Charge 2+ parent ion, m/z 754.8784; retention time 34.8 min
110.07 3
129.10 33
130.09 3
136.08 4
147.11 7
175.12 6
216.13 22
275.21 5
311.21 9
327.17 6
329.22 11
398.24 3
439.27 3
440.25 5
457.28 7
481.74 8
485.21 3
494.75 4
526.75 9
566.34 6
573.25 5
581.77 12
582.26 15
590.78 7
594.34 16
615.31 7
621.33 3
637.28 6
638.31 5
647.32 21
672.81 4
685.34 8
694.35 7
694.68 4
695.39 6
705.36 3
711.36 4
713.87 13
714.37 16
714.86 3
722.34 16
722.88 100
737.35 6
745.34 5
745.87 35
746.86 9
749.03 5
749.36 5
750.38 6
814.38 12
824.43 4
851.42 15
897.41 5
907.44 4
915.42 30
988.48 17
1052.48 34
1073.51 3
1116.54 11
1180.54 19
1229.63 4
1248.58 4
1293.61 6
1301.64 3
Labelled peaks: 175.12 -> y1 +R | 485.21 -> y3 +M(+15.99)Y | 685.34 -> y5 +TV | 814.38 -> y6 +E | 915.42 -> y7 +T | 1052.48 -> y8 +H | 526.75 -> y8^2+ | 1180.54 -> y9 +Q | 590.78 -> y9^2+ | 1293.61 -> y10 +I | 647.32 -> y10^2+ | 711.36 -> y11^2+ +K | 216.13 -> b2 +SK | 329.22 -> b3 +I | 457.28 -> b4 +Q | 594.34 -> b5 +H | 695.39 -> b6 +T | 824.43 -> b7 +E | 621.33 -> y5-CH4SO | 750.38 -> y6-CH4SO | 851.42 -> y7-CH4SO | 897.41 -> y7-H2O | 988.48 -> y8-CH4SO | 494.75 -> y8-CH4SO^2+ | 1116.54 -> y9-CH4SO | 581.77 -> y9-H2O^2+ | 582.26 -> y9-NH3^2+ | 1229.63 -> y10-CH4SO | 615.31 -> y10-CH4SO^2+ | 638.31 -> y10-H2O^2+ | 311.21 -> b3-H2O | 439.27 -> b4-H2O | 440.25 -> b4-NH3 | 566.34 -> a5 | 722.88 -> parent-CH4SO^2+ | 745.87 -> parent-H2O^2+ | 110.07 -> immonium H | 136.08 -> immonium Y
Peptide: SKIQHTETVM(+15.99)YR
Certainty: 99%
Formula: C64H105N19O21S; Protein match: Uroporphyrinogen-III synthase (DW712_23340, A0A3E4IJI4); Protein positions: 152-163; Protein's organism: Bacteroides intestinalis; Neutral mass: 1507.742 Da; Order not fixed by the main ion series: T8-V9, M10-Y11

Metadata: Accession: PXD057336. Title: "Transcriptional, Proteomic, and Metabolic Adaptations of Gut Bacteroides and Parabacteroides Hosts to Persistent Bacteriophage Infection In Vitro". Protein digestion was performed with trypsin. The mass spectrometer used was Orbitrap Exploris 480, with HCD as the fragmentation method.